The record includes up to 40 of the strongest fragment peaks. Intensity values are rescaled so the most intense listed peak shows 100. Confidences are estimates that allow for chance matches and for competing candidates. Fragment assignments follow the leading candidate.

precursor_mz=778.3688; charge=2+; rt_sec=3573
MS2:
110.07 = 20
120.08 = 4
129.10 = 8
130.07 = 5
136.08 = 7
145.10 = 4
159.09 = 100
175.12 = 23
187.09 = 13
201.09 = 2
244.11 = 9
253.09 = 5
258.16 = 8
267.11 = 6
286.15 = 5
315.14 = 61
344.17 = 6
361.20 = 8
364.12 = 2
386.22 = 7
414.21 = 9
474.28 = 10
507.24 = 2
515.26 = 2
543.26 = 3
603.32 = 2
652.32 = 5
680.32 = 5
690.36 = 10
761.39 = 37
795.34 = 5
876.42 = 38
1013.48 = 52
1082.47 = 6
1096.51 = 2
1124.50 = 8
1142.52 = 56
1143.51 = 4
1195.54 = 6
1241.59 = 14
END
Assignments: y1 at 175.12 | y2 at 361.20 | y3 at 474.28 | y4 at 603.32 | y5 at 690.36 | y6 at 761.39 | y7 at 876.42 | y8 at 1013.48 | y8(2+) at 507.24 | y9 at 1142.52 | y10 at 1241.59 | b3 at 315.14 | b4 at 414.21 | b5 at 543.26 | b6 at 680.32 | b7 at 795.34 | b11 at 1195.54 | y2-NH3 at 344.17 | y9-H2O at 1124.50 | a4 at 386.22 | a5 at 515.26 | a6 at 652.32 | internal GW at 244.11 | internal HD at 253.09 | internal WV-CO at 258.16 | internal EH at 267.11 | internal WV at 286.15 | H immonium at 110.07 | W immonium at 159.09
Best candidate: AGWVEHDASEIWR
Probability: 99%
Mods: none
Elemental formula: C70H98N20O21
Theoretical neutral mass: 1554.7215 Da
Mass error: +1.0 ppm
Intensity explained: 90%
Bond coverage: 10 of 12
Protein: Glycerol kinase GlpK (glpK, A0ACD4B1M4)
Residues: 41-53
Stretches of unproven order: A1-W3

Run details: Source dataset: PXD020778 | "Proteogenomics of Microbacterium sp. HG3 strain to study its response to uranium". In terms of species, the sample is from Microbacterium sp. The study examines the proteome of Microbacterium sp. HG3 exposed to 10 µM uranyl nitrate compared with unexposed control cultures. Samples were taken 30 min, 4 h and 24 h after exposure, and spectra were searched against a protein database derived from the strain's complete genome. Sample details: strain: HG3. Enzyme used for proteolysis: trypsin. Data acquired on Q Exactive HF.